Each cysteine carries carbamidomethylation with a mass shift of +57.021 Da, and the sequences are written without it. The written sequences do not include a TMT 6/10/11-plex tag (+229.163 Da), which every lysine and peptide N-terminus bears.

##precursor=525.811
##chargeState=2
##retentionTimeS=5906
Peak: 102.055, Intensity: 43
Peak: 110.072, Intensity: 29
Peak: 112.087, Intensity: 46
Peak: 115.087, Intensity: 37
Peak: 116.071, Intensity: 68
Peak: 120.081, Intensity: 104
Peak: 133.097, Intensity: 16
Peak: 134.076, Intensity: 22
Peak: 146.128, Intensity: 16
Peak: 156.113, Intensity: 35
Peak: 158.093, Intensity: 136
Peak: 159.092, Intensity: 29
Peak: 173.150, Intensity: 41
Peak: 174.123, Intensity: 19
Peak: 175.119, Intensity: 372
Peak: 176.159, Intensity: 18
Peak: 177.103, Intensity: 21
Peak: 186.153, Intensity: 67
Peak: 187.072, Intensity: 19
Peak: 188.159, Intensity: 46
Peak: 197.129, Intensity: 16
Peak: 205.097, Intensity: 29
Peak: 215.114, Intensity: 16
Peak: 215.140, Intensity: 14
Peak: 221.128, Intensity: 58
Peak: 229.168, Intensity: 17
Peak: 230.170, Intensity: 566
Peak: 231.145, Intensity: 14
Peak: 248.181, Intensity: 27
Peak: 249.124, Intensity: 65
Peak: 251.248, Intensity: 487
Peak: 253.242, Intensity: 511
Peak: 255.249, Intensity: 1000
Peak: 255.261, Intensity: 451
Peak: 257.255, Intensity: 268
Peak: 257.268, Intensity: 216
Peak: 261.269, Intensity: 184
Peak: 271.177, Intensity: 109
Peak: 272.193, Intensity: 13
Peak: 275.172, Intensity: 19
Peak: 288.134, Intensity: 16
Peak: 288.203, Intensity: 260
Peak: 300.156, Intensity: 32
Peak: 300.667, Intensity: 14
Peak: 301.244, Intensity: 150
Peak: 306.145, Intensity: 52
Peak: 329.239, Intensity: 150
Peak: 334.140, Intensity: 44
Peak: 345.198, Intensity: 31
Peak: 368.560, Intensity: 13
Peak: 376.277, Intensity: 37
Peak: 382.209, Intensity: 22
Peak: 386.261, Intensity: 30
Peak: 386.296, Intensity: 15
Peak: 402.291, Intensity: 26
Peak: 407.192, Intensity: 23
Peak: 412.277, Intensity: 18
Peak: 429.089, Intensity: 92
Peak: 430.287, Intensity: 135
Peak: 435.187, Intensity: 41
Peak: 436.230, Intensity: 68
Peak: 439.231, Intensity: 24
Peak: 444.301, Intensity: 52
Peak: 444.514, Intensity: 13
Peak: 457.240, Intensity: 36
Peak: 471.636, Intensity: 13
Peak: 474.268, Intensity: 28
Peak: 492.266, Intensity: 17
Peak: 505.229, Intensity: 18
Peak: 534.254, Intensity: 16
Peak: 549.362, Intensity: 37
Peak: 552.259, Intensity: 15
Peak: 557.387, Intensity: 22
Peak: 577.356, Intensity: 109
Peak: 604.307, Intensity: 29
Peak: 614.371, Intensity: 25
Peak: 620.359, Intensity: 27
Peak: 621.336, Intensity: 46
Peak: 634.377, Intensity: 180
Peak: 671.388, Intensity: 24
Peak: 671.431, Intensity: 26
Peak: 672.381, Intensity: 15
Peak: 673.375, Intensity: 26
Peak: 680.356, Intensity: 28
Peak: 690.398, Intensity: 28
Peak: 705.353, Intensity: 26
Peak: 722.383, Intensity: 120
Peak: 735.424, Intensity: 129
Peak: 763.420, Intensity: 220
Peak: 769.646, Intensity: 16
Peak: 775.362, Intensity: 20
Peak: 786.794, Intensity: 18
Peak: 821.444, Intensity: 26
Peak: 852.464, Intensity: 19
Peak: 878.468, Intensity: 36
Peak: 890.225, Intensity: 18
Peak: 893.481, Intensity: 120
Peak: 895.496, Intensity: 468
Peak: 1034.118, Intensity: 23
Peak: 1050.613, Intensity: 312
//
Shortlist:
* VTFGELR: very high, 98%
Modified residues: only the fixed ones; Calculated mass: 1049.6072 Da; Stretches of unproven order: none
What each peak is: 102.055 imm E | 112.087 imm R-NH3 | 120.081 imm F | 158.093 y1-NH3 | 175.119 y1 | 230.170 whole tag | 271.177 y2-NH3 | 288.134 int TFG-H2O | 288.203 y2 | 300.156 int GEL | 301.244 a1 | 306.145 int TFG | 329.239 b1 | 334.140 int FGE | 402.291 a2 | 412.277 b2-H2O | 430.287 b2 | 435.187 int TFGE | 457.240 y4-NH3 | 474.268 y4 | 549.362 a3 | 577.356 b3 | 604.307 y5-NH3 | 621.336 y5 | 634.377 b4 | 705.353 y6-NH3 | 722.383 y6 | 735.424 a5 | 763.420 b5 | 1050.613 p

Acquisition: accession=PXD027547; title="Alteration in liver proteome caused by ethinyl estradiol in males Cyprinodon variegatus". This one is from Cyprinodon variegatus. Recorded for this sample: run type: fraction series; material: liver; sex: male; TMT mix: 5 ethinyl estradiol 100 ng/L pools and 5 solvent control (DMSO) pools; time: 7 days exposure. Peptides were generated by digestion with trypsin. These spectra were measured on LTQ Orbitrap Elite.